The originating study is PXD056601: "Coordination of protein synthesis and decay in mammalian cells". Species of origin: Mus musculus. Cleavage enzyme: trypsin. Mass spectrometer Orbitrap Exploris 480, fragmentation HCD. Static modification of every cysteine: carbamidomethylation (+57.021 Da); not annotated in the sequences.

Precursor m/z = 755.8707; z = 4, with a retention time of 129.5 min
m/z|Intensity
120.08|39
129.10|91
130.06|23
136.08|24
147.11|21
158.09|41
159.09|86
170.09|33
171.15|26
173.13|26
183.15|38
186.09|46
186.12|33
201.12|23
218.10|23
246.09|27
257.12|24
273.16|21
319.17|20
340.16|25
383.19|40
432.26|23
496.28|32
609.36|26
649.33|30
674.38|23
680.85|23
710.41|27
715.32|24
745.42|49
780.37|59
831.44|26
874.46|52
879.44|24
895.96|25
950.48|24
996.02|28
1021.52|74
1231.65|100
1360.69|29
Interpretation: NAATEDLWESLESASGKPIAAVMNTWTK
Confidence: 90%
Calculated mass: 3019.4597 Da
Explained intensity: 58%
Backbone bonds with an ion: 12 of 27
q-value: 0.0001
Species: Mus musculus
Order not fixed by the main ion series: N1-A2, T4-L7, W8-E9, S10-L11, S13-K17, P18-A20, N24-T27
Peak identities: y11 (1231.65) | y1-H2O (129.10) | immonium W (159.09) | y6 (780.37) | b2 (186.09) | a2 (158.09) | internal GK (186.12) | y5 (649.33) | y19++ (996.02) | internal MN (246.09) | internal SL-CO (173.13) | y16++ (831.44) | b4-H2O (340.16) | y17++ (895.96) | b7 (715.32) | y7 (879.44) | b3 (257.12) | y8 (950.48) | internal MN-CO (218.10) | internal SL (201.12) | y1 (147.11) | internal SGK (273.16)
Likely also present: VVPVADIITPNQFEAELLSGR (3+, m/z 756.75): y3 (319.17) | y4 (432.26) | y6 (674.38) | y7 (745.42) | y8 (874.46) | y9 (1021.52) | y12 (1360.69)